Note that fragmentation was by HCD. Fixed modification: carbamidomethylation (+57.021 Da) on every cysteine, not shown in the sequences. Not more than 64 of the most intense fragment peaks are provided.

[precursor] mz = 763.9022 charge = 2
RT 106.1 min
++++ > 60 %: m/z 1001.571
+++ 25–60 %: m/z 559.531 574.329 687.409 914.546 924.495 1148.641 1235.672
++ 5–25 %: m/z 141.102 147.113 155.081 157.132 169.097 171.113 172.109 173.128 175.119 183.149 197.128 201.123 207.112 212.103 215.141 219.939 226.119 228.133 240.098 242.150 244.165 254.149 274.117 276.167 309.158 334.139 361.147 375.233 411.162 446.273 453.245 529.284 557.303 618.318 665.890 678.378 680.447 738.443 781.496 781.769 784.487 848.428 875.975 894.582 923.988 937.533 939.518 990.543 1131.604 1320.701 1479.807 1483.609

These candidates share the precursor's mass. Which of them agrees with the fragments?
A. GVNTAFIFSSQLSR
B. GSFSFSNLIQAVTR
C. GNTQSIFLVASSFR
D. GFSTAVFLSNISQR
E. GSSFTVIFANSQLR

GSFSFSNLIQAVTR, candidate B. Ion types: b and y; matched: 2 for A, 10 for B, 2 for C, 2 for D and 2 for E.

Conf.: very high
Matched peaks:
y1: 175.119
y2: 276.167
y3: 375.233
y4: 446.273
y5: 574.329
y6: 687.409
y8: 914.546
y9: 1001.571
y10: 1148.641
y11: 1235.672
y5-NH3: 557.303
y10-NH3: 1131.604
b3-H2O: 274.117
b4-H2O: 361.147
int. AV: 171.113
int. VT-CO: 173.128
int. VT: 201.123
int. NL: 228.133
int. IQ: 242.150